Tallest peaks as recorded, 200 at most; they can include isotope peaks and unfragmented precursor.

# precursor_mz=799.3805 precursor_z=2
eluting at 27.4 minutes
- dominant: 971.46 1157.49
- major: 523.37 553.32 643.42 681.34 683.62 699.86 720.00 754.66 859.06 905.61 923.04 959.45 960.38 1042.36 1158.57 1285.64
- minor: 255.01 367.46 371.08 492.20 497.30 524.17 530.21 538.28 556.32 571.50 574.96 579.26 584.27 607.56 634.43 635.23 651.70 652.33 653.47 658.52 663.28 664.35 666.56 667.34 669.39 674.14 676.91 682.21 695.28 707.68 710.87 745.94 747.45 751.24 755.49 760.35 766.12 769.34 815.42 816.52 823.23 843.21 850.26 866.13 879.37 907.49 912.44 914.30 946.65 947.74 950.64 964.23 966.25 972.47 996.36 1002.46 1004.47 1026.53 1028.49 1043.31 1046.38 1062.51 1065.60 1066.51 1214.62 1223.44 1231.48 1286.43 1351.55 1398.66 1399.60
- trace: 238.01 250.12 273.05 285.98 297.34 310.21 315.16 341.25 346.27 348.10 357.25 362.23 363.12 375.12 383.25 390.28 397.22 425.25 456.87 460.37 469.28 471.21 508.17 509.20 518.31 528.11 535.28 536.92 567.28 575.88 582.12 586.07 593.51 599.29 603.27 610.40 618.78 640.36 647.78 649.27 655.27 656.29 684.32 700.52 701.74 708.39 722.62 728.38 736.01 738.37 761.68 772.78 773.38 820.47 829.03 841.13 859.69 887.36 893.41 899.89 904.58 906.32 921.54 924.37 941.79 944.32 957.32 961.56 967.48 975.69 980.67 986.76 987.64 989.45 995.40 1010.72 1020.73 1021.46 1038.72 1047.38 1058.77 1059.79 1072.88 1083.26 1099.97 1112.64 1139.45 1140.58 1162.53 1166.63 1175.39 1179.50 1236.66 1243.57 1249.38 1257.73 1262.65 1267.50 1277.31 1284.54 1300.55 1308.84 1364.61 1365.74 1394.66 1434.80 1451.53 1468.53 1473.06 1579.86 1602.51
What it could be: {"AQLKDAGVYEC(+57.02)ESK": "almost certain"}
Mods: carbamidomethylation on C11
Elemental formula: C67H108N18O25S
Calculated mass: 1596.7454 Da
Backbone bonds with an ion: 10 of 13
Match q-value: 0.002
Species: Homo sapiens
Neutral mass: 1596.746 Da
Marked peaks: 346.27 y3-NH3; 523.37 y4; 524.17 y4 M+1; 538.28 b5-H2O or b10(2+); 556.32 b5; 579.26 y10(2+); 610.40 b6-NH3; 643.42 y11(2+); 652.33 y5; 684.32 b7; 699.86 y12(2+); 815.42 y6; 816.52 y6 M+1; 914.30 y7; 946.65 b9; 971.46 y8; 972.47 y8 M+1; 1042.36 y9; 1043.31 y9 M+1; 1139.45 y10-H2O; 1157.49 y10; 1158.57 y10 M+1; 1285.64 y11; 1364.61 b12; 1365.74 b12 M+1; 1398.66 y12

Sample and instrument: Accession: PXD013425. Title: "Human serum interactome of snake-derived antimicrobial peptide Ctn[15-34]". The sample is from Homo sapiens. Proteins were proteolysed with trypsin. Peptides were fragmented with CID and the spectra were recorded on LTQ Orbitrap Velos. Low-resolution MS/MS; allow 0.5 m/z on fragment masses.